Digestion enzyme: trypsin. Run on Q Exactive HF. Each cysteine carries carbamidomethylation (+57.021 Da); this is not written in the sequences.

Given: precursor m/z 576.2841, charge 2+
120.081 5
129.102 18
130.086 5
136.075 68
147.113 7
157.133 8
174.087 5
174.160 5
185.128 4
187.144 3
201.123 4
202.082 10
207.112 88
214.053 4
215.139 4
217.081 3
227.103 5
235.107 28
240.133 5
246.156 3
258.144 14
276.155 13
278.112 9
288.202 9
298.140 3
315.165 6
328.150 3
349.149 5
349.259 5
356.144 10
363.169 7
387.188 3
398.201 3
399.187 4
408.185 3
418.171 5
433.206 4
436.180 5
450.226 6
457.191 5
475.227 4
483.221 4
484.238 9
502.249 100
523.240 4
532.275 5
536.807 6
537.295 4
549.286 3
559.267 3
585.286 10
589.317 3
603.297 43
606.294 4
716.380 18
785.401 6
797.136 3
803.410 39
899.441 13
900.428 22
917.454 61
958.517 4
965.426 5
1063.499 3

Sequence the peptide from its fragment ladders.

Converting the precursor at m/z 576.2841 (2+) to neutral mass gives 1150.554 Da.

y-ion series, C-terminus onward, starting at 19.018 (water plus a proton):
y1 147.113: +128.095 = K
y2 276.155: +129.042 = E
y4 502.249: +226.094 = possibly E + P
y5 603.297: +101.048 = T
y6 716.380: +113.083 = L/I
y7 803.410: +87.030 = S
y8 917.454: +114.044 = N
Final y -> MH+: 234.11 = possibly A + Y, or F + S, or H + P

b ions: N-terminus first, starting mass one proton (1.007):
b2 235.107: +234.100 = possibly A + Y, or F + S, or H + P
b3 349.149: +114.042 = N
b4 436.180: +87.031 = S

So far the sequence reads <234.100>NSLT<226.094>EK, with masses in place of the unread parts. Any L could be I.

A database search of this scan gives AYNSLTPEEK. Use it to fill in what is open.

The gap of 234.100 is AY, calculated 234.100.
The gap of 226.094 is PE, calculated 226.095.
Peptide mass: 1150.551 Da (calculated).

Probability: 99%
Marked peaks:
| m/z | ion |
|---|---|
| 129.102 | y1-H2O |
| 130.086 | y1-NH3 |
| 136.075 | imm(Y) |
| 147.113 | y1 |
| 174.087 | NS-CO internal |
| 187.144 | LT-CO internal |
| 201.123 | SL internal |
| 202.082 | NS internal |
| 207.112 | a2 |
| 215.139 | LT internal |
| 227.103 | PE internal |
| 235.107 | b2 |
| 258.144 | y2-H2O |
| 276.155 | y2 |
| 278.112 | YN internal |
| 315.165 | NSL internal |
| 328.150 | TPE internal |
| 349.149 | b3 |
| 356.144 | PEE internal |
| 387.188 | y3-H2O |
| 408.185 | a4 |
| 418.171 | b4-H2O |
| 436.180 | b4 |
| 450.226 | y8-H2O 2+ |
| 457.191 | TPEE internal |
| 484.238 | y4-H2O |
| 502.249 | y4 |
| 585.286 | y5-H2O |
| 603.297 | y5 |
| 716.380 | y6 |
| 785.401 | y7-H2O |
| 803.410 | y7 |
| 899.441 | y8-H2O |
| 900.428 | y8-NH3 |
| 917.454 | y8 |
| 1063.499 | y9-NH3 |